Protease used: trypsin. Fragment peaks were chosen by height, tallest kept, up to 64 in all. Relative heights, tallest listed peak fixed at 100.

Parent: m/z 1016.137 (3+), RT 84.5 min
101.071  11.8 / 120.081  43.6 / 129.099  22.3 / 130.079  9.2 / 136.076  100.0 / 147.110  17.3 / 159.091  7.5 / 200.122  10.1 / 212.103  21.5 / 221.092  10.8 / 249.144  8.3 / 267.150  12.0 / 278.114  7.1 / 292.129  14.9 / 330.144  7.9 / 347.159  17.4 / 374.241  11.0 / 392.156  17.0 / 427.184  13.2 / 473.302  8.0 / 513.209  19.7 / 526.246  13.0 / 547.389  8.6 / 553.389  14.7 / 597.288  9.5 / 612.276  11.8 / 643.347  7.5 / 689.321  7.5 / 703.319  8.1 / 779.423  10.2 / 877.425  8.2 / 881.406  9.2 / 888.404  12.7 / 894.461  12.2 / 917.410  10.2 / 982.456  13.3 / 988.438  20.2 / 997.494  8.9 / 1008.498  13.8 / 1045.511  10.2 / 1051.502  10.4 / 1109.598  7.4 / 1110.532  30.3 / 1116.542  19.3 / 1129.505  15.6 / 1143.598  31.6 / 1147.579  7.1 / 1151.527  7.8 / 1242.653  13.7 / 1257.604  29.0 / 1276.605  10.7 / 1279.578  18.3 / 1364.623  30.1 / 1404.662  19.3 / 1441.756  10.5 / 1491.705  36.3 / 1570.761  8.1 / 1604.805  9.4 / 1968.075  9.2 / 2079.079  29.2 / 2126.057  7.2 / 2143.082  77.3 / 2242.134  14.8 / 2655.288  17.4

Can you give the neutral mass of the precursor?
Computed: 3045.389 Da. Method: (m/z − 1.00728) × 3.

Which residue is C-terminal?
Lysine [K].

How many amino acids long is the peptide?
26 residues long.

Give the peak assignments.
147.110 → y1 +K
779.423 → y6
894.461 → y7 +D
1110.532 → y9 +TD
1257.604 → y10 +F
1404.662 → y11 +F
1491.705 → y12 +S
1604.805 → y13 +L
2655.288 → y22
221.092 → b2 +YG
278.114 → b3 +G
392.156 → b4 +N
917.410 → b9
988.438 → b10 +A
1279.578 → b12 +YQ
877.425 → y7-NH3
427.184 → PDVD internal
597.288 → PDVDVA internal
101.071 → imm Q
120.081 → imm F
136.076 → imm Y

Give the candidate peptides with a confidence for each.
YGGNPDVDVAYQYLSFFTDDDEFLKK
Estimated confidence: almost certain, 99%

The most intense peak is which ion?
You are looking at imm Y at m/z 136.076, which corresponds to the immonium ion of tyrosine.

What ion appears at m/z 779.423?
m/z 779.423 is y6: the last 6 residues (DEFLKK), charge 1+.

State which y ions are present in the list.
y1, y6, y7, y9, y10, y11, y12, y13 and y22.